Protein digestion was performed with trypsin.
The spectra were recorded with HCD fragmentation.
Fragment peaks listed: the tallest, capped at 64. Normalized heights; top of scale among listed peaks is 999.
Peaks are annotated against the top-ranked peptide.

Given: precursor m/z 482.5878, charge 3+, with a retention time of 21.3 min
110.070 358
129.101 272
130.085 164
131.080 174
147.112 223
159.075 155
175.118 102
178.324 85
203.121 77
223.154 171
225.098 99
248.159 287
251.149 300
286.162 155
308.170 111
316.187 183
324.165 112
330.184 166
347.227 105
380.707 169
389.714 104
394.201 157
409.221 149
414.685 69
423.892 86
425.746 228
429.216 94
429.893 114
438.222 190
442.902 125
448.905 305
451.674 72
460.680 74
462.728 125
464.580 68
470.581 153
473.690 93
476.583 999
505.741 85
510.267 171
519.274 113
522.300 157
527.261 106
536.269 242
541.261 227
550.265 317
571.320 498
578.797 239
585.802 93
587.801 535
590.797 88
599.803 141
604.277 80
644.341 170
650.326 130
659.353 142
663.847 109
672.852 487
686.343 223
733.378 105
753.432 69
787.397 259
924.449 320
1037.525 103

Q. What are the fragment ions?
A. y1+ +K at 147.112, y2+ +T at 248.159, y3+ +V at 347.227, y5+ +SH at 571.320, y5++ at 286.162, y6+ +N[Deamidated] at 686.343, y7+ +T at 787.397, y7++ at 394.201, y8+ +H at 924.449, y8++ at 462.728, y9+ +I at 1037.525, y9++ at 519.274, y10++ +H at 587.801, y11++ +I at 644.341, y11+++ at 429.893, y12++ +G at 672.852, y12+++ at 448.905, b2+ +TG at 159.075, b4+ +IH at 409.221, b5+ +I at 522.300, b6+ +H at 659.353, b6++ at 330.184, b7++ +T at 380.707, b8++ +N[Deamidated] at 438.222, b10++ +SH at 550.265, b11++ +V at 599.803, b12++ +T at 650.326, y1-H2O+ at 129.101, y1-NH3+ at 130.085, y9-H2O++ at 510.267, y10-H2O++ at 578.797, y12-H2O++ at 663.847, b8-H2O++ at 429.216, b10-H2O++ at 541.261, b11-H2O++ at 590.797, a2+ at 131.080, precursor-H2O+++ at 476.583, IH-CO internal at 223.154, SH internal at 225.098, IH internal at 251.149, GIH internal at 308.170, SHV internal at 324.165, immonium H at 110.070

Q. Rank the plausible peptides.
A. TGIHIHTN[Deamidated]SHVTK (confidence 99%)